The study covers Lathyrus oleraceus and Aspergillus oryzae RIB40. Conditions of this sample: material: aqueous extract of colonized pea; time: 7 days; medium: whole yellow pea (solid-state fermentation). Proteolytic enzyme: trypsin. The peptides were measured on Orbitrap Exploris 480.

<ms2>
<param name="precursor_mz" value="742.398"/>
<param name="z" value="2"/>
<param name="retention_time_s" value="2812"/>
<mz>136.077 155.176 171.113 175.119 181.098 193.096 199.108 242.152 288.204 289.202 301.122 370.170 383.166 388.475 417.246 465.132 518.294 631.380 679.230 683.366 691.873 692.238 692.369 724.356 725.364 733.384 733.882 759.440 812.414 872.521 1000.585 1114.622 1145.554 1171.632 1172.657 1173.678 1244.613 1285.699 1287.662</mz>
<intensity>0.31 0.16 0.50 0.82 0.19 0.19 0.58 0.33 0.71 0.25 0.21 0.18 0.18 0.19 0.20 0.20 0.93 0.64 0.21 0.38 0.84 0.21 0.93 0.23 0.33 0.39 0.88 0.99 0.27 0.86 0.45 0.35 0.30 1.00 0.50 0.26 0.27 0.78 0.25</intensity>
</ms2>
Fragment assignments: 175.119 is y1 +R | 288.204 is y2 +I | 417.246 is y3 +E | 518.294 is y4 +T | 631.380 is y5 +I | 759.440 is y6 +Q | 872.521 is y7 +L | 1000.585 is y8 +Q | 1114.622 is y9 +N | 1171.632 is y10 +G | 1285.699 is y11 +N | 691.873 is y12++ +P | 199.108 is b2 +TP | 370.170 is b4 +NG | 725.364 is b7 +NQL | 683.366 is y12-NH3++ | 181.098 is b2-H2O | 171.113 is a2 | 733.384 is parent-H2O++ | 733.882 is parent-NH3++ | 242.152 is int. QL | 383.166 is int. PNGN | 692.369 is y12++ 13C
Likeliest peptide: TPNGNQLQITEIR
Estimated confidence: confident, 99%
Mods: none | Protein match: SspA (sspA, C5H8J4) | Organism: Aspergillus oryzae | Precursor neutral mass: 1482.781 Da | Specificity: one end was not made by the enzyme